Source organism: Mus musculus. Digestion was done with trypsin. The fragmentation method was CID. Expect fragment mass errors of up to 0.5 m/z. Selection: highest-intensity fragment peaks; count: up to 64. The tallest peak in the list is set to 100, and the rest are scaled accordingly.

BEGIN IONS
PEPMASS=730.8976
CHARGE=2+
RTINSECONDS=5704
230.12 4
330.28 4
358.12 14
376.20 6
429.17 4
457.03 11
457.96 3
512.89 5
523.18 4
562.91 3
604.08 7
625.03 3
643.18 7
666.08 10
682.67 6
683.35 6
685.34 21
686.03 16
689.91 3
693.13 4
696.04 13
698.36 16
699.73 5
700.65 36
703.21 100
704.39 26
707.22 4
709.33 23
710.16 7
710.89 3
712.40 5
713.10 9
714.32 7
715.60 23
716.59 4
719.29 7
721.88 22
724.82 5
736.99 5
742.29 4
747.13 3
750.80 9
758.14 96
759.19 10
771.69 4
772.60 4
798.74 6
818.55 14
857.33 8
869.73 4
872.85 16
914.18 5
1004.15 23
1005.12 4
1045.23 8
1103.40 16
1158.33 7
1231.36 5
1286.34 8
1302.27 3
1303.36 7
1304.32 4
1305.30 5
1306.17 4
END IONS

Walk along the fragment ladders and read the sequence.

Precursor: m/z 730.8976; charge: 2+; neutral mass: 1459.781 Da.

y ions read from the C-terminal end; the starting point is water plus a proton (19.018):
y 604.08: +585.06 = an unread stretch
y 703.21: +99.13 = V
y 1004.15: +300.94 = a gap, perhaps D + W
y 1103.40: +99.25 = V
Gap between the last y ion and the whole peptide (MH+): 357.39 = Q with the terminal +229.16

From a start of one proton (1.007), the b ions read from the N-terminal end:
b1 358.12: +357.11 = Q with the terminal +229.16
b2 457.03: +98.91 = V
b3 643.18: +186.15 = W
b4 758.14: +114.96 = D
b5 857.33: +99.19 = V
b6 914.18: +56.85 = G
b7 1045.23: +131.05 = M
b8 1158.33: +113.10 = L/I
b9 1286.34: +128.01 = Q
Spacing between the final b ion and MH+ minus water: 156.44 = R

Peptide match [TMT6plex]-QVWDVGMLQR; calc. mass 1459.781 Da. The steps do not tell L from I, so the letters chosen there are not shown by the ladders.

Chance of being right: 99%
Assignments: 604.08 y5 | 703.21 y6 +V | 1004.15 y8 +WD | 1103.40 y9 +V | 358.12 b1 +[TMT6plex]-Q | 457.03 b2 +V | 643.18 b3 +W | 758.14 b4 +D | 857.33 b5 +V | 914.18 b6 +G | 1045.23 b7 +M | 1158.33 b8 +L | 1286.34 b9 +Q | 686.03 y6-NH3 | 625.03 b3-H2O | 429.17 a2 | 721.88 precursor-H2O 2+ | 457.96 b2 13C | 704.39 y6 13C | 759.19 b4 13C | 1005.12 y8 13C